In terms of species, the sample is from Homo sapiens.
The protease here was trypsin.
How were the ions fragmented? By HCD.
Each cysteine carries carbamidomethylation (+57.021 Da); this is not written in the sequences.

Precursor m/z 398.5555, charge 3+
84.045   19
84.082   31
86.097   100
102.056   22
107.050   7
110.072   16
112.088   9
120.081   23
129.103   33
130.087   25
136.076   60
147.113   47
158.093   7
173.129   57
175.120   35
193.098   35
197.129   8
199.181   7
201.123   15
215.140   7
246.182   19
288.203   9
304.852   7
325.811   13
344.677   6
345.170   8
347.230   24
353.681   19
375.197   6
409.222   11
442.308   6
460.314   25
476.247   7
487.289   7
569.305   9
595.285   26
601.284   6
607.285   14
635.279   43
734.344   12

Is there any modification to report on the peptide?
Negative.

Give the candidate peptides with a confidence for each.
1. GYREEVLTVK (confidence 0.99)

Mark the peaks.
  86.097 immonium L/I
  136.076 immonium Y
  173.129 internal-TV-CO
  147.113 y1+
  635.279 b5+
  193.098 a2+
  129.103 y1-H2O+
  84.082 immonium K-NH3
  460.314 y4+
  130.087 y1-NH3+
  347.230 y3+
  102.056 immonium E
  84.045 immonium E-H2O
  246.182 y2+
  201.123 internal-TV
  607.285 a5+
  734.344 b6+
  112.088 immonium R-NH3
  197.129 internal-LT-H2O
  487.289 y8++
  215.140 internal-LT
  442.308 y4-H2O+

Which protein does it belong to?
Granulocyte-macrophage colony-stimulating factor receptor subunit alpha (CSF2RA, P15509), residues 388 to 397.

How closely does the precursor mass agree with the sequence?
The calculated value is m/z 398.5557, and the resulting error is -0.4 ppm.